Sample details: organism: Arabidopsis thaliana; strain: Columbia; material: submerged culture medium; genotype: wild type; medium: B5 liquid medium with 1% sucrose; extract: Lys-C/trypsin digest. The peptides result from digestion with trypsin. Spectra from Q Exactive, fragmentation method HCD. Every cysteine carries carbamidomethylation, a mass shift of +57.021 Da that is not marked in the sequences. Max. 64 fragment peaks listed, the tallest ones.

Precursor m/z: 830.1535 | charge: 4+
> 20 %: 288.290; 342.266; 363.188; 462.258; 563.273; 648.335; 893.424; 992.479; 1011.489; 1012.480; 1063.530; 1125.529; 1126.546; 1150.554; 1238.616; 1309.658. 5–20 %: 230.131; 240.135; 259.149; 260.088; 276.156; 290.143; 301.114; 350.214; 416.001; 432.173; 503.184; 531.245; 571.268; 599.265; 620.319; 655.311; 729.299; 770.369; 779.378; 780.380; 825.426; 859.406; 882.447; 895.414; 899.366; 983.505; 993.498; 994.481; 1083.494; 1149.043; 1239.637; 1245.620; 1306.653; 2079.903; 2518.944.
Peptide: LIHSGGPYGENLAWGSGDLSGVSAVNMWVSEK (prob. 99%)
Formula: C147H221N39O47S
Share of listed intensity explained: 54%
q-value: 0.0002
Measured neutral mass: 3316.585 Da
Stretches of unproven order: L1-Y8, W14-S20, G21-V22, E31-K32
Labelled peaks: 260.088 int(SGD), 276.156 y2, 301.114 int(GEN), 363.188 y3, 432.173 int(NMW), 462.258 y4, 563.273 b11++, 648.335 y5, 779.378 y6, 825.426 b8, 882.447 b9, 893.424 y7, 992.479 y8, 1011.489 b10, 1063.530 y9, 1125.529 b11, 1150.554 y10, 1238.616 b12, 1306.653 y12, 1309.658 b13